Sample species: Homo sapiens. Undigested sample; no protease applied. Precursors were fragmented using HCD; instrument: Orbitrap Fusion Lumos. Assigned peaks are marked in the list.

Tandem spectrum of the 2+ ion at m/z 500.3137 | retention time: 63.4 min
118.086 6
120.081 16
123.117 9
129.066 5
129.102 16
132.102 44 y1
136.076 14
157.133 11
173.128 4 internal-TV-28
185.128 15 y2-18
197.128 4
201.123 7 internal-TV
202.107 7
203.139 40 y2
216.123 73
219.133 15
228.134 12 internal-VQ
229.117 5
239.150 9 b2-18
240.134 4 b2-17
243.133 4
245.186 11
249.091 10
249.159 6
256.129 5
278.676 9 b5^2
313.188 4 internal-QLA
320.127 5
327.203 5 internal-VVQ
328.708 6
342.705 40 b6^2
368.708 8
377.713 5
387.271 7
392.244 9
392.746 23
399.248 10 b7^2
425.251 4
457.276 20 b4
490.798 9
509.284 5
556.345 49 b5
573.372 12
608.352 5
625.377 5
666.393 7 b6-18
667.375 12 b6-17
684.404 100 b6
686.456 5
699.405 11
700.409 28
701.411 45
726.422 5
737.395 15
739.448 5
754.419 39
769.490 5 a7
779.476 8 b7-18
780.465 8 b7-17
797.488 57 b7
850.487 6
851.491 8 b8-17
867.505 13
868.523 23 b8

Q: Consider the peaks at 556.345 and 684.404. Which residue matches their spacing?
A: They sit 128.059 apart, and that matches glutamine (Q) (residue mass 128.059).

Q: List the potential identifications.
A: KQTVVQLAL [99%]

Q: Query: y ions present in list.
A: y1 and y2.

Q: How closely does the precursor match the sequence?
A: theoretical_mz=500.3135; error=+0.4 ppm.